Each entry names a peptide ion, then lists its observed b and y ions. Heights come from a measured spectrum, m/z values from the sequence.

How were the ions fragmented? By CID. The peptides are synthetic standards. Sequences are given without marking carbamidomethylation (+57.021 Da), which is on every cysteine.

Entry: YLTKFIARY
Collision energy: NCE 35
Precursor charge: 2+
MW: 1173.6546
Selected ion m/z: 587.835
#m/e;Abundance;assignment
277.155;13;b2
338.182;4;y2
378.202;10;b3
399.237;7;y6²⁺
409.219;14;y3
449.761;37;y7²⁺
497.298;36;b8²⁺
506.297;45;b4
522.303;36;y4
653.366;8;b5
669.372;100;y5
766.450;5;b6
797.467;22;y6
837.487;2;b7
898.515;42;y7
1011.599;1;y8
//

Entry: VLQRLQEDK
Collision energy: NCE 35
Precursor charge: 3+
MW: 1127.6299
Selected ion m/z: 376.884
#m/e;Abundance;assignment
213.160;9;b2
262.140;2;y2
394.717;4;y6²⁺
434.256;1;b7²⁺
458.746;100;y7²⁺
515.288;29;y8²⁺
//

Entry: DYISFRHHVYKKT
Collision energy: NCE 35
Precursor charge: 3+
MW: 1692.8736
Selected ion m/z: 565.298
#m/e;Abundance;assignment
248.160;6;y2
279.098;26;b2
388.227;14;y6²⁺
391.695;3;b6²⁺
392.182;6;b3
460.225;3;b7²⁺
479.214;3;b4
528.754;31;b8²⁺
534.807;9;y8²⁺
539.319;23;y4
578.288;11;b9²⁺
608.341;9;y9²⁺
638.387;11;y5
651.857;54;y10²⁺
659.820;6;b10²⁺
708.399;100;y11²⁺
723.867;57;b11²⁺
775.446;3;y6
782.383;6;b6
787.915;40;b12²⁺
919.442;17;b7
1056.501;3;b8
//

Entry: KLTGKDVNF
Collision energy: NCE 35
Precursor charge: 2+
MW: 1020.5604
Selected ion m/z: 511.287
#m/e;Abundance;assignment
166.086;4;y1
242.186;14;b2
280.129;12;y2
322.192;5;b6²⁺
340.174;1;y6²⁺
343.234;11;b3
371.727;4;b7²⁺
379.198;8;y3
400.255;4;b4
428.748;23;b8²⁺
447.240;27;y8²⁺
494.225;28;y4
528.350;8;b5
622.320;3;y5
643.377;14;b6
679.341;22;y6
742.446;31;b7
780.389;100;y7
856.489;8;b8
893.473;76;y8
//